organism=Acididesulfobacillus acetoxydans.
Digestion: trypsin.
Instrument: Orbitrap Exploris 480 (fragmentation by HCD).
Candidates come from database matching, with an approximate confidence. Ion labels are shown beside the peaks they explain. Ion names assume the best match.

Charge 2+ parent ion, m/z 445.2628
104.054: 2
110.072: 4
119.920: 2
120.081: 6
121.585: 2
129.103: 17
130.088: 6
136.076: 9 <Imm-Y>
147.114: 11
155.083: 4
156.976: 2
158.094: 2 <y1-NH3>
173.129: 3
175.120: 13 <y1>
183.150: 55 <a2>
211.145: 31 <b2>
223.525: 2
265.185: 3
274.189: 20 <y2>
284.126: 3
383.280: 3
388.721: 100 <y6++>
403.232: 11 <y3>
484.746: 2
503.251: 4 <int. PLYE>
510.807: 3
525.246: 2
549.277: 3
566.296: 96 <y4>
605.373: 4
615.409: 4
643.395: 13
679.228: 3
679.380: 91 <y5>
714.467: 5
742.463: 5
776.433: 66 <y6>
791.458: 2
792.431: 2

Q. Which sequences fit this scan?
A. {"IPLYEVR": 0.99}

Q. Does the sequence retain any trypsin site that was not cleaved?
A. The peptide contains none.

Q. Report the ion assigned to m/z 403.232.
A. Ion: y3. m/z: 403.232. Corresponds to the last 3 residues (EVR), charge 1+.

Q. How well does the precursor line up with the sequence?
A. theoretical_mz=445.2607; error=+4.7 ppm.

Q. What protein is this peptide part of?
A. GrpB/Dephospho-CoA kinase (DEACI_1106, A0A8S0VW74), residues 36 to 42.